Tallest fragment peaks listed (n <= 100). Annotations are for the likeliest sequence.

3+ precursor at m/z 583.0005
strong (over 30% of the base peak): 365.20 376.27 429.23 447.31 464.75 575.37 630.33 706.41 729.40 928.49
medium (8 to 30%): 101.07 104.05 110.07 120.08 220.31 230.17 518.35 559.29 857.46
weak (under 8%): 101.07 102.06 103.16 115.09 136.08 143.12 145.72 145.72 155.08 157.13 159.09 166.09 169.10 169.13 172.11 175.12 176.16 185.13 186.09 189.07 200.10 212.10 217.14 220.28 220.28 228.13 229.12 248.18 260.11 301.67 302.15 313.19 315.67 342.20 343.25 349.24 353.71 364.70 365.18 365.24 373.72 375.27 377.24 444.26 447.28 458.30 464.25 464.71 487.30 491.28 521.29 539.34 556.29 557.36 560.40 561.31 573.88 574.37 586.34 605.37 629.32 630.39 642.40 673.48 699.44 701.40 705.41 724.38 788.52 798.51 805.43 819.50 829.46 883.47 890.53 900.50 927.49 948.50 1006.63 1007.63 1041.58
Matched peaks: 101.07 Q immonium, 104.05 M immonium, 157.13 AI-28 internal, 172.11 QA-28 internal, 185.13 AI internal, 189.07 MG internal, 200.10 QA internal, 228.13 VQ internal, 230.17 whole tag, 260.11 MGA internal, 302.15 IMG internal, 313.19 QAI internal, 353.71 y5^2, 376.27 y1, 444.26 b2, 447.31 y2, 518.35 y3, 557.36 y4-18, 559.29 b3, 575.37 y4, 586.34 y10-17^2, 630.33 b4, 701.40 a5, 706.41 y5, 729.40 b5, 819.50 y6, 829.46 a6, 857.46 b6, 890.53 y7, 900.50 a7, 928.49 b7, 1041.58 b8
Best match: (tmt)-VDDAVQAIMGAAK(tmt) (high, 99%)
PTMs: a TMT 6/10/11-plex tag on the N-terminus and a TMT 6/10/11-plex tag on K13; Precursor error: +2.6 ppm; Source protein: P-II family nitrogen regulator (DQK91_05065, A0A6P1ZLM6); Species: Oceanidesulfovibrio marinus; Precursor neutral mass: 1745.980 Da

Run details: In terms of species, the sample is from Oceanidesulfovibrio marinus. The proteins had been digested by trypsin. Fragment spectra were generated by HCD and measured on Q Exactive Plus.